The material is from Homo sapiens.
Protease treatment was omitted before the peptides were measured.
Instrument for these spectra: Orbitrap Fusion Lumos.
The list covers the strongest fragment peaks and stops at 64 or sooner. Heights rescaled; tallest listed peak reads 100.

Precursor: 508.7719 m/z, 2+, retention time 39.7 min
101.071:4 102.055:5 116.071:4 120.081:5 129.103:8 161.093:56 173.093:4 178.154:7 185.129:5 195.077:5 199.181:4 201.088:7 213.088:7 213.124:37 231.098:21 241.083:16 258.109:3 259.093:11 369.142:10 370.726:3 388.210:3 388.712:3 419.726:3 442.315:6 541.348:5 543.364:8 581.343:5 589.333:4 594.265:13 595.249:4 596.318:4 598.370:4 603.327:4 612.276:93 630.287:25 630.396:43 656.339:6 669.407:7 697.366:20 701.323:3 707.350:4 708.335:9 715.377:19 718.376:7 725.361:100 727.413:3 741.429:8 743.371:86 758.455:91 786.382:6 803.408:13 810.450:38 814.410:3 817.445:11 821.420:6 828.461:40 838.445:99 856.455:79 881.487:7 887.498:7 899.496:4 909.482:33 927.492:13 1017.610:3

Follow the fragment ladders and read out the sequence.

The precursor, m/z 508.7719 with charge state 2+, has neutral mass 1015.529 Da.

y series, C-terminal end first, starting from the mass of water plus a proton (19.018):
y2 161.093: +142.075 = maybe A + A
y? 543.364: +382.271 = an unresolved gap
y? 630.396: +87.032 = S
y? 758.455: +128.059 = Q
y? 887.498: +129.043 = E
Beyond the last y ion, up to the whole peptide (MH+): 129.04 = E

b ions, from the N-terminus, starting at a proton (1.007):
b2 259.093: +258.086 = maybe E + E
b? 630.287: +371.194 = an unresolved gap
b? 743.371: +113.084 = L/I
b? 856.455: +113.084 = L/I
b? 927.492: +71.037 = A
Going from the last b ion to the whole peptide (MH+ minus water): 71.03 = A

Joining the ladders at b 630.287 and y 543.364: 156.11 = R

The spectrum matches EEQSRLIAA, whose calculated mass is 1015.530 Da. The steps do not tell L from I, so the letters chosen there are not shown by the ladders.

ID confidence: almost certain, 99%
Explained peaks: 161.093: y(2), 543.364: y(5), 630.396: y(6), 758.455: y(7), 887.498: y(8), 259.093: b(2), 630.287: b(5), 743.371: b(6), 856.455: b(7), 927.492: b(8), 741.429: y(7)-NH3, 370.726: y(7)-H2O²⁺, 241.083: b(2)-H2O, 369.142: b(3)-H2O, 612.276: b(5)-H2O, 725.361: b(6)-H2O, 838.445: b(7)-H2O, 419.726: b(7)-H2O²⁺, 909.482: b(8)-H2O, 102.055: a(1), 231.098: a(2), 715.377: a(6), 828.461: a(7), 899.496: a(8), 185.129: internal-IA, 258.109: internal-EQ, 101.071: immonium Q